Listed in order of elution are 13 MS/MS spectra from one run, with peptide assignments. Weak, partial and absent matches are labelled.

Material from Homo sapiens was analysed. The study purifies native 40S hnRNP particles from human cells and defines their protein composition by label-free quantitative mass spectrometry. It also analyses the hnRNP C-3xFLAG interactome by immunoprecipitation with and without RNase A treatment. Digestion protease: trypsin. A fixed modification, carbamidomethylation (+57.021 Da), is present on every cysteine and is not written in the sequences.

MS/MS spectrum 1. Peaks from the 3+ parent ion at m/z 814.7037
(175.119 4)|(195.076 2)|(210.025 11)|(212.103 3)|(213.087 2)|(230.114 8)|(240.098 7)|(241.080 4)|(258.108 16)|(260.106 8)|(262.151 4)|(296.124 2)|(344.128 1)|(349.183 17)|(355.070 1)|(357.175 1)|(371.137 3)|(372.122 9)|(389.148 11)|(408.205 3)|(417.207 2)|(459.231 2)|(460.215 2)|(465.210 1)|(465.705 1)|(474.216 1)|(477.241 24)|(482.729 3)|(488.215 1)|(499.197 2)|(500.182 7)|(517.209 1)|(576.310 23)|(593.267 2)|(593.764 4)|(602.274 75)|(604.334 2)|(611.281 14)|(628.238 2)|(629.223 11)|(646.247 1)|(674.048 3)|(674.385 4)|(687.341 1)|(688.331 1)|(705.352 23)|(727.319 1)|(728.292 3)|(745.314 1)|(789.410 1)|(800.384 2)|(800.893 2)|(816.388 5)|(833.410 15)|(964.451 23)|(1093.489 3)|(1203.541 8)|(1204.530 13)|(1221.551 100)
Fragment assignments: no ion series assigned
What it could be: no reliable match

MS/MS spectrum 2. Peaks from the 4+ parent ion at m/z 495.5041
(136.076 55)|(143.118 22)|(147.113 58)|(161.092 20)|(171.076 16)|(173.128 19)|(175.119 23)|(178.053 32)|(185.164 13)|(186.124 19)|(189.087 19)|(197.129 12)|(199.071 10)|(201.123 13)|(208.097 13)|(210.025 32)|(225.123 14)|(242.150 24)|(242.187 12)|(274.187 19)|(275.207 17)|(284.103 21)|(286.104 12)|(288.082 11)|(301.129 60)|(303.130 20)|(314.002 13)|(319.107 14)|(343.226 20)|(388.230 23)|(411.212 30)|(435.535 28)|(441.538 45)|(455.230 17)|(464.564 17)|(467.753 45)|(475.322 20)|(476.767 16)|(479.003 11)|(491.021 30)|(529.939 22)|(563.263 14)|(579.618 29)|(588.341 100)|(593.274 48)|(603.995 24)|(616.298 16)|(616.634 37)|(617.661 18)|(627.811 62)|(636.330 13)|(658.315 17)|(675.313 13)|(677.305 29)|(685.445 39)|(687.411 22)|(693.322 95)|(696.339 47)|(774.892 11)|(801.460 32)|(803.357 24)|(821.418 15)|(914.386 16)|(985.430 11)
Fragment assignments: 147.113 = y1 | 693.322 = y6 | 821.418 = y7 | 411.212 = y7²⁺ | 467.753 = y8²⁺ | 774.892 = y14²⁺ | 579.618 = y16³⁺ | 242.150 = b2 | 675.313 = y6-H2O | 616.298 = y11-H2O²⁺ | 225.123 = b2-NH3
What it could be:
1. LQSTGNKAEDIKGTECVK via the M+1 peak: 0.90

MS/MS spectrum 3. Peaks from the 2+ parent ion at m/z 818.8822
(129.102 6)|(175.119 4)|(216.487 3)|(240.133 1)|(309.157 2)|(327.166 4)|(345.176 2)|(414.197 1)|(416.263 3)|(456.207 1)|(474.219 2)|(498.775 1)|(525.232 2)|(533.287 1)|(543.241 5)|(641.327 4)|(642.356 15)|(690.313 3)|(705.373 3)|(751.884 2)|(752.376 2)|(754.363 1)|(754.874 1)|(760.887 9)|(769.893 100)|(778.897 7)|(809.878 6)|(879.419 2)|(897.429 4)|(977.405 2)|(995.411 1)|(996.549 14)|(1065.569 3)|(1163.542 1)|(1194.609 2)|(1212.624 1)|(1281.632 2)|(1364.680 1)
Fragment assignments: 175.119 = y1 | 416.263 = y3 | 642.356 = y5 | 996.549 = y8 | 498.775 = y8²⁺ | 995.411 = b9 | 977.405 = b9-H2O | 809.878 = precursor-H2O²⁺
What it could be:
1. GEEGH[+15.9949]DPKEPEQLR: 0.35

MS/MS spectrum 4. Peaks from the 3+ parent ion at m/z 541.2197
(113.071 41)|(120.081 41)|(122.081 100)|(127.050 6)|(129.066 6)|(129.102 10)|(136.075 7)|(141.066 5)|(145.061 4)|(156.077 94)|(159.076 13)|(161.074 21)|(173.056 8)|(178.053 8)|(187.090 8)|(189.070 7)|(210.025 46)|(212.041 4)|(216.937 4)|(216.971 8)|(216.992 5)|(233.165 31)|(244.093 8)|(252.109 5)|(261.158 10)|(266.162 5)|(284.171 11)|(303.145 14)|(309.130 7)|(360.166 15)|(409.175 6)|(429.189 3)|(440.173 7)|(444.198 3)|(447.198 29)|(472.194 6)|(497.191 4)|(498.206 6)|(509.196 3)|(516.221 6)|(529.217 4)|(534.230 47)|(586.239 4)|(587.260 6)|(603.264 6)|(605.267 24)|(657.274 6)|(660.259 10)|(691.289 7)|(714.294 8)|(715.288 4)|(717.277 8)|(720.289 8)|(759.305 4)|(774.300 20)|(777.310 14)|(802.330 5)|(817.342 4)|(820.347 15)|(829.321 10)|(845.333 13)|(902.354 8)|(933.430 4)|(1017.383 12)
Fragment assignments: 156.077 = y1 | 303.145 = y2 | 360.166 = y3 | 447.198 = y4 | 534.230 = y5 | 605.267 = y6 | 720.289 = y7 | 777.310 = y8 | 189.070 = b2 | 440.173 = b5 | 497.191 = b6 | 660.259 = b7 | 717.277 = b8 | 774.300 = b9 | 845.333 = b10 | 902.354 = b11 | 1017.383 = b12 | 509.196 = b12²⁺ | 429.189 = y4-H2O | 516.221 = y5-H2O | 587.260 = y6-H2O | 759.305 = y8-H2O | 161.074 = a2 | 817.342 = a10 | 127.050 = int. SG-H2O | 129.066 = int. GA | 141.066 = int. AS-H2O | 145.061 = int. SG | 159.076 = int. AS | 173.056 = int. GD | 244.093 = int. AGD | 252.109 = int. GGH | 309.130 = int. GGHG | 120.081 = imm F | 136.075 = imm Y
What it could be:
1. GMGGHGYGGAGDASSGFH: 0.99

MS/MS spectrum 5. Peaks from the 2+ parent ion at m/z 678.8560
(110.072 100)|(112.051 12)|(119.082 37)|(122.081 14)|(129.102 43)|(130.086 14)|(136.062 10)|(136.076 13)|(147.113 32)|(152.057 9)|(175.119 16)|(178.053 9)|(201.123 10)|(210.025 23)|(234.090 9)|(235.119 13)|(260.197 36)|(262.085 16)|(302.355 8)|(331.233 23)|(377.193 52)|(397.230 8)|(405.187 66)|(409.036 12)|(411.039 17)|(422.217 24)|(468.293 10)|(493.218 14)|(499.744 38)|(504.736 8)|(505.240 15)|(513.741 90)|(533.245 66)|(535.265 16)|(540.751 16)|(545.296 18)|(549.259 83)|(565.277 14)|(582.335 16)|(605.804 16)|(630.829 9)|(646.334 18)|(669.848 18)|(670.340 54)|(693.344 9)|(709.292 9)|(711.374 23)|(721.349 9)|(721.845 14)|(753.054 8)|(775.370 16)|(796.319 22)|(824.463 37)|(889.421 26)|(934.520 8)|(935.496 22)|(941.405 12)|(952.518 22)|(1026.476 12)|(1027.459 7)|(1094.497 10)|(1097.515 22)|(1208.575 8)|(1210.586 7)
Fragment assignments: 147.113 = y1 | 260.197 = y2 | 331.233 = y3 | 468.293 = y4 | 582.335 = y5 | 711.374 = y6 | 824.463 = y7 | 952.518 = y8 | 545.296 = y9²⁺ | 405.187 = b4 | 533.245 = b5 | 646.334 = b6 | 775.370 = b7 | 889.421 = b8 | 1026.476 = b9 | 513.741 = b9²⁺ | 1097.515 = b10 | 549.259 = b10²⁺ | 1210.586 = b11 | 605.804 = b11²⁺ | 129.102 = y1-H2O | 130.086 = y1-NH3 | 934.520 = y8-H2O | 935.496 = y8-NH3 | 504.736 = b9-H2O²⁺ | 540.751 = b10-NH3²⁺ | 377.193 = a4 | 669.848 = precursor-H2O²⁺ | 670.340 = precursor-NH3²⁺ | 110.072 = imm H
What it could be:
1. LN[-17.0265]GHQLENHALK: 0.60

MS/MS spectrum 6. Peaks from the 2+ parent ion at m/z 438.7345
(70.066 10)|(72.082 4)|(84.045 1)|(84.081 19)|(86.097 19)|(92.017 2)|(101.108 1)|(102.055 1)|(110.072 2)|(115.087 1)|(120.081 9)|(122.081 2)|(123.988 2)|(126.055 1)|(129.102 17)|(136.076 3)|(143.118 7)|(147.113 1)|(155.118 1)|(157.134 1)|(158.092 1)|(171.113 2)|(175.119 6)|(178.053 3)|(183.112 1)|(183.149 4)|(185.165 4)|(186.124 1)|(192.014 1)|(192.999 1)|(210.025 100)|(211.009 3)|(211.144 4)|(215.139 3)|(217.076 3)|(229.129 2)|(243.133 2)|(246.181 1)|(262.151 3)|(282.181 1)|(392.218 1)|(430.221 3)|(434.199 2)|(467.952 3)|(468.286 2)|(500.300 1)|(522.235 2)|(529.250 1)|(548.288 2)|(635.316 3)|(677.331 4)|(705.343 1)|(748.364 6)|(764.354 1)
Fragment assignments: 175.119 = y1 | 548.288 = y4 | 677.331 = y5 | 748.364 = y6 | 158.092 = y1-NH3 | 183.112 = b2-NH3 | 101.108 = a1 | 430.221 = precursor-NH3²⁺ | 84.045 = imm E-H2O | 84.081 = imm K-NH3 | 86.097 = imm L/I | 102.055 = imm E
What it could be:
1. KAELMER: 0.85

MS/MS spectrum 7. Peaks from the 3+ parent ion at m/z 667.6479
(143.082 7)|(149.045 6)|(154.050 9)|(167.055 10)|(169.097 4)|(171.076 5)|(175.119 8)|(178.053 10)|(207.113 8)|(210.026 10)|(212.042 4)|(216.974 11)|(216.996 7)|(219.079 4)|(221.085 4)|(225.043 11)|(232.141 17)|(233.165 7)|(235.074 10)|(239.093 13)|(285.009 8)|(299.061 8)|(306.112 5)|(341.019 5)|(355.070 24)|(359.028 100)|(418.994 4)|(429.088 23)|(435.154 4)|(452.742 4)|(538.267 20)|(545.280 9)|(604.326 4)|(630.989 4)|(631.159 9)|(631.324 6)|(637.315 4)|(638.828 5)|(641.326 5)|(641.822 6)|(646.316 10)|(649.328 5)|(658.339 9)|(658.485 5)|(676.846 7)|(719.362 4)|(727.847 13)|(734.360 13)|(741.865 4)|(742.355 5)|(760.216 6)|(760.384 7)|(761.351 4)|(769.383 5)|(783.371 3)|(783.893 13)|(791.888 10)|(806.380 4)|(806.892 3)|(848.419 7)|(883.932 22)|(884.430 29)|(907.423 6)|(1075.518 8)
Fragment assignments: 175.119 = y1 | 232.141 = y2 | 641.326 = y12²⁺ | 676.846 = y13²⁺ | 734.360 = y14²⁺ | 783.893 = y15²⁺ | 848.419 = y16²⁺ | 883.932 = y17²⁺ | 235.074 = b2 | 306.112 = b3 | 435.154 = b4 | 171.076 = b2-CH4SO | 646.316 = precursor-CH4SO³⁺ | 641.822 = y12²⁺ iso1 | 884.430 = y17²⁺ iso1
What it could be:
1. SM[+15.9949]AEVDAAMAARPHSIDGR: 0.90

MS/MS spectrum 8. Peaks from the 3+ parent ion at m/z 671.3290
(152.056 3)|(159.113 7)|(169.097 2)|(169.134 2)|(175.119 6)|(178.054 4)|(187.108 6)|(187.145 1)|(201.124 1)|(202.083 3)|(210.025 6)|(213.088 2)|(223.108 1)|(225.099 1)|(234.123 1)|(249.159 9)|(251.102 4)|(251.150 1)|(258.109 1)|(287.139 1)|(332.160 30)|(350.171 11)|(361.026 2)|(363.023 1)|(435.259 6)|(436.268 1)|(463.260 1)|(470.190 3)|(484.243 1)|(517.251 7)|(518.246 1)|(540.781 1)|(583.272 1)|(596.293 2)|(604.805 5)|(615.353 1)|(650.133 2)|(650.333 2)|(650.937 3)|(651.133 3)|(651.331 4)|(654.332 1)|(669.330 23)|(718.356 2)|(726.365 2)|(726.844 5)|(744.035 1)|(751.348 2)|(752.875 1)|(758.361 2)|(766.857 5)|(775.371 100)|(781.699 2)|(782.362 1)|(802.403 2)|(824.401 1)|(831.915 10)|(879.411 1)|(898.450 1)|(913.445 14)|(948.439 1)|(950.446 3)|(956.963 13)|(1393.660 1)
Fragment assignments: 175.119 = y1 | 484.243 = y9²⁺ | 540.781 = y10²⁺ | 604.805 = y11²⁺ | 669.330 = y12²⁺ | 726.844 = y13²⁺ | 775.371 = y14²⁺ | 831.915 = y15²⁺ | 913.445 = y16²⁺ | 956.963 = y17²⁺ | 187.108 = b2 | 350.171 = b3 | 463.260 = b4 | 596.293 = y5-H2O | 751.348 = y7-NH3 | 879.411 = y8-NH3 | 950.446 = y9-NH3 | 766.857 = y14-NH3²⁺ | 948.439 = y17-NH3²⁺ | 169.097 = b2-H2O | 332.160 = b3-H2O | 159.113 = a2 | 435.259 = a4 | 213.088 = int. PD | 223.108 = int. SY-CO | 251.102 = int. SY | 258.109 = int. EQ | 470.190 = int. PDEQ | 583.272 = int. PDEQI
What it could be:
1. VSYIPDEQIAQGPEN[-17.0265]GRR: 0.35

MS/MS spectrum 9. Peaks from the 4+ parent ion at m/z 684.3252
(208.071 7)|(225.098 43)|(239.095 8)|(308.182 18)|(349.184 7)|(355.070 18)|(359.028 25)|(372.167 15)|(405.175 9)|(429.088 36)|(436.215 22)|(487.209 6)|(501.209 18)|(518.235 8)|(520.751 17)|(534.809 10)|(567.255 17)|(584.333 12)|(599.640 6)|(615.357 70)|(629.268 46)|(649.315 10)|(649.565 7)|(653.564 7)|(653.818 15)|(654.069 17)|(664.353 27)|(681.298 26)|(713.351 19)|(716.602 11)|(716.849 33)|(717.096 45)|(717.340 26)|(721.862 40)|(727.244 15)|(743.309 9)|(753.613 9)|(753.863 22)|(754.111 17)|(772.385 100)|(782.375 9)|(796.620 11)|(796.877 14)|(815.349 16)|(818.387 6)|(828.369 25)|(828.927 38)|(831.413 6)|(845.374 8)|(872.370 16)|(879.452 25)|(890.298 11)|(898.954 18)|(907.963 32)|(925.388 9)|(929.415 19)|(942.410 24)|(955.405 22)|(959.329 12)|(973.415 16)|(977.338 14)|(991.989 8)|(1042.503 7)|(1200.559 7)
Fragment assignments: no ion series assigned
What it could be: unassigned

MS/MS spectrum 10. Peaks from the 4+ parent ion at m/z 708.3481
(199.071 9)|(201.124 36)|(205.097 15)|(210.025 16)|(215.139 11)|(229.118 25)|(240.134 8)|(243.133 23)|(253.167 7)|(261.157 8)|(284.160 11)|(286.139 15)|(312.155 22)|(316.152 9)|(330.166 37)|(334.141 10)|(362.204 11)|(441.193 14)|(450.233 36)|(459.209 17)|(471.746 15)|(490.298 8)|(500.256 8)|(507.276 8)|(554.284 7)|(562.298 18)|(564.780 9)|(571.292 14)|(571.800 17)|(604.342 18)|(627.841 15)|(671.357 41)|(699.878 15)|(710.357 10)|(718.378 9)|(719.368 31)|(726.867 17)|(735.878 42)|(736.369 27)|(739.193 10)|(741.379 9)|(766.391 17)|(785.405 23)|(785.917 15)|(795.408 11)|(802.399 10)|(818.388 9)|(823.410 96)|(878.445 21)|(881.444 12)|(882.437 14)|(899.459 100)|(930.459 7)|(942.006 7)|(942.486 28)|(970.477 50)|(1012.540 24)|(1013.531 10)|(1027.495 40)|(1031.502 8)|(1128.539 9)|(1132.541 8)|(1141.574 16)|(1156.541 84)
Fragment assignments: no ion series assigned
What it could be: none found

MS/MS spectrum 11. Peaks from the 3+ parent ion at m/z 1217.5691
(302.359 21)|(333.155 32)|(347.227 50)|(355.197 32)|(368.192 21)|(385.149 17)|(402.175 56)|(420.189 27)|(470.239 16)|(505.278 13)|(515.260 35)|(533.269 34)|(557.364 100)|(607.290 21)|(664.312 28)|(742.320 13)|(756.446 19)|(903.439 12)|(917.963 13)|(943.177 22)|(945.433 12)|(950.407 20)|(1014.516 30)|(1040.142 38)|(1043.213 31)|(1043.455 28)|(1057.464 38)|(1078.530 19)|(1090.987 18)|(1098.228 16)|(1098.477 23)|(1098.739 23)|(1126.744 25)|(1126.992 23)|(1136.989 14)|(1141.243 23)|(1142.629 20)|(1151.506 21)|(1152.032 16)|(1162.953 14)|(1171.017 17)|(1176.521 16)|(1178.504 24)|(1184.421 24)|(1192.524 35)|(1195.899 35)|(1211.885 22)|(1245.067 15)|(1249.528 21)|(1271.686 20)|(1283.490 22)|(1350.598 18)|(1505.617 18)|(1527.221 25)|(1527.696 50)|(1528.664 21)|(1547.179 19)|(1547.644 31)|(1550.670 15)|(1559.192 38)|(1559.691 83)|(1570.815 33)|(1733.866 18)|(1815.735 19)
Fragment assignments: 347.227 = y3 | 557.364 = y5 | 756.446 = y7 | 1142.629 = y10 | 1271.686 = y11 | 1570.815 = y14 | 1733.866 = y15 | 917.963 = y16²⁺ | 1559.192 = y26²⁺ | 333.155 = b3 | 420.189 = b4 | 533.269 = b5 | 1815.735 = b15 | 1547.179 = b26²⁺ | 1550.670 = y26-NH3²⁺ | 402.175 = b4-H2O | 515.260 = b5-H2O | 950.407 = b16-NH3²⁺ | 505.278 = a5 | 1195.899 = precursor-CH4SO³⁺ | 355.197 = int. PEK | 1559.691 = y26²⁺ iso1
What it could be:
1. ANFSLPEKCDYM[+15.9949]DEVTYGELEKEEAQPIVTK via the M+1 peak: 0.65
2. ANFSLP[+15.9949]EKCDYMDEVTYGELEKEEAQPIVTK via the M+1 peak: 0.25

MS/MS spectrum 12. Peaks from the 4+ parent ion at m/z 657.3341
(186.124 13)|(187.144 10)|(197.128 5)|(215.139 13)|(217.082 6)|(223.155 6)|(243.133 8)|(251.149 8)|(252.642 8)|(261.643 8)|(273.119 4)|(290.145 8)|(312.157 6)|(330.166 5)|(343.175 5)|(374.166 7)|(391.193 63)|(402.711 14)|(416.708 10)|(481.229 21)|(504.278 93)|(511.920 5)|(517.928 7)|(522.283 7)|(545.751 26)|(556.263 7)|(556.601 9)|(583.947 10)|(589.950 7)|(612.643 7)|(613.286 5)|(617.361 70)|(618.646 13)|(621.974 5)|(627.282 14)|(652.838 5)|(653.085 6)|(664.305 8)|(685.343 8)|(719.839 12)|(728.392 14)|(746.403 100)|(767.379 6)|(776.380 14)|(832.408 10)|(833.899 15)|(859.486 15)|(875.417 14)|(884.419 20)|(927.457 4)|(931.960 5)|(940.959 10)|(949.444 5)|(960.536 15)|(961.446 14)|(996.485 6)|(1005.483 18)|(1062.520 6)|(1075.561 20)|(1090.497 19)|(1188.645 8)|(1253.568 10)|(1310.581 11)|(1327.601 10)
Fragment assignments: no ion series assigned
What it could be: unidentified

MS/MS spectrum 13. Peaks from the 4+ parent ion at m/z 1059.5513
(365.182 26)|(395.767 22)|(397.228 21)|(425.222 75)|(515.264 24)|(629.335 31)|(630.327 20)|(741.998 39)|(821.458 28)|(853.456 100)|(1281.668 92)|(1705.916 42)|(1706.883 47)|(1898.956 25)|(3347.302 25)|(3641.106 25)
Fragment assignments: 425.222 = y3 | 821.458 = y7 | 1281.668 = y11 | 1705.916 = y15 | 853.456 = y15²⁺ | 1706.883 = b32²⁺ | 629.335 = int. PSPTFV
What it could be:
1. QSILEGVNMN[+0.9840]HPPPSALLPSPTFVPPMVPSLYPVSLYSR via the M+2 peak: 0.25
2. QSILEGVN[+0.9840]MNHPPPSALLPSPTFVPPMVPSLYPVSLYSR via the M+2 peak: 0.25